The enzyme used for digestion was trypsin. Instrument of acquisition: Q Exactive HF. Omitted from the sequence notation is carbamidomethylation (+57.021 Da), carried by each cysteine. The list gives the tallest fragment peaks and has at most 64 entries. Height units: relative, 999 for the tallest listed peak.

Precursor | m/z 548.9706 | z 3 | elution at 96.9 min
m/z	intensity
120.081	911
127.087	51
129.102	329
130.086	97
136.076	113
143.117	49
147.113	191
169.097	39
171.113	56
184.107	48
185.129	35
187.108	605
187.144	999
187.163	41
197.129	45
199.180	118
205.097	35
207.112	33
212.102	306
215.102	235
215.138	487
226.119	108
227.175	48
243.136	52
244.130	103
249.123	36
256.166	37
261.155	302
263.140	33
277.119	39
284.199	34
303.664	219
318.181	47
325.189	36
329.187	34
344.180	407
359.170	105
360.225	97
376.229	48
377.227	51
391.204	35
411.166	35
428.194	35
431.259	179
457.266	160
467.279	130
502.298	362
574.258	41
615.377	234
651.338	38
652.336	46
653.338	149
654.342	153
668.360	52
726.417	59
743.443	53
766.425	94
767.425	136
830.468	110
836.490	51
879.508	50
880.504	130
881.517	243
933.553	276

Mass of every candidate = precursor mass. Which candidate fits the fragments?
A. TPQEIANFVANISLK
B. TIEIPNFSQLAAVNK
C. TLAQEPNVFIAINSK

(B)
Matched fragment ions of the b and y series: 1 for A, 12 for B and 2 for C.

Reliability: 99%
Marked peaks: 187.144 -> a2, 120.081 -> imm F, 215.138 -> b2, 344.180 -> b3, 502.298 -> y5, 129.102 -> y1-H2O, 212.102 -> int PN, 261.155 -> y2, 615.377 -> y6, 147.113 -> y1, 431.259 -> y4, 457.266 -> b4, 830.468 -> y8, 359.170 -> int PNF, 244.130 -> y2-NH3, 130.086 -> y1-NH3, 360.225 -> y3, 726.417 -> y7-NH3, 171.113 -> int AV, 743.443 -> y7, 243.136 -> y5-NH3^2, 668.360 -> b6, 143.117 -> int AV-CO, 184.107 -> int PN-CO, 197.129 -> b2-H2O, 574.258 -> int PNFSQ, 651.338 -> b6-NH3, 256.166 -> int LAA, 325.189 -> int IPN, 185.129 -> int LA